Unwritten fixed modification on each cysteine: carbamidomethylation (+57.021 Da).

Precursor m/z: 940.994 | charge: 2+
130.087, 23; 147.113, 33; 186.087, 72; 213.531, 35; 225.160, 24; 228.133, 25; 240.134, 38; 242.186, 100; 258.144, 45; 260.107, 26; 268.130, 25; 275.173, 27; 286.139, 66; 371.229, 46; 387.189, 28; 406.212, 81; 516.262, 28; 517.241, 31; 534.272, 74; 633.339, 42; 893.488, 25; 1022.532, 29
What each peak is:
* 130.087 = y1-NH3
* 147.113 = y1
* 225.160 = b2-NH3
* 228.133 = int. VQ
* 242.186 = b2
* 258.144 = y2-NH3
* 260.107 = int. QM
* 275.173 = y2
* 371.229 = b3
* 406.212 = y3
* 516.262 = y4-H2O
* 517.241 = y4-NH3
* 534.272 = y4
* 633.339 = y5
* 893.488 = y7
* 1022.532 = y8
Call: LKETSSNVEFLVQMQK [very strong]
Mods: none | Molecular formula: C82H137N21O27S | Theoretical neutral mass: 1879.9713 Da | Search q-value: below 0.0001 | Neutral mass: 1879.973 Da

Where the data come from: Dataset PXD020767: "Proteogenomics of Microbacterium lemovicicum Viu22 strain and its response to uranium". The sample was sourced from Microbacterium sp. LEw-1055. The sample: strain: Viu22. Digestion of the proteins employed trypsin. MS/MS acquired on Q Exactive HF.